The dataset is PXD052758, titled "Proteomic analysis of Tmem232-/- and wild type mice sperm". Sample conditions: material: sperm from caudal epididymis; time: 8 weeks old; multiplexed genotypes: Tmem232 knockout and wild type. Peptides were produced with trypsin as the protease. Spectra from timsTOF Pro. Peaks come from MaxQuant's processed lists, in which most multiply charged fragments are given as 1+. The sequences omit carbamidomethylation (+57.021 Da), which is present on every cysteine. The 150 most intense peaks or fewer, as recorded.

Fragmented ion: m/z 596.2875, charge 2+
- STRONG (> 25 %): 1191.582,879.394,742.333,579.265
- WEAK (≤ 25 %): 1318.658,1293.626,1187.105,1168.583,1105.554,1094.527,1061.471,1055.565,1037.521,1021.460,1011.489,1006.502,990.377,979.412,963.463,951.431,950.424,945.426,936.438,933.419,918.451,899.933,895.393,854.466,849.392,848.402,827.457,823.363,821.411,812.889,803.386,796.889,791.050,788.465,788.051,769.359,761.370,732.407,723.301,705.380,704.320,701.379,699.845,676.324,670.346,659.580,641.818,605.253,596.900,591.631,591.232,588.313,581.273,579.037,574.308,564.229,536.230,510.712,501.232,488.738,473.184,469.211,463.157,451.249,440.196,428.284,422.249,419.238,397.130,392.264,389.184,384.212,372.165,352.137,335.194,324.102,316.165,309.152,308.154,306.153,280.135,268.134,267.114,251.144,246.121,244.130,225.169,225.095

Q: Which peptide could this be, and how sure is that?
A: GLAAHYCFPR, near certain

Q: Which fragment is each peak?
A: 419.238 y3 +FPR | 579.265 y4 +C | 742.333 y5 +Y | 879.394 y6 +H | 440.196 y6^2 | 950.424 y7 +A | 1021.460 y8 +A | 372.165 int(AHY)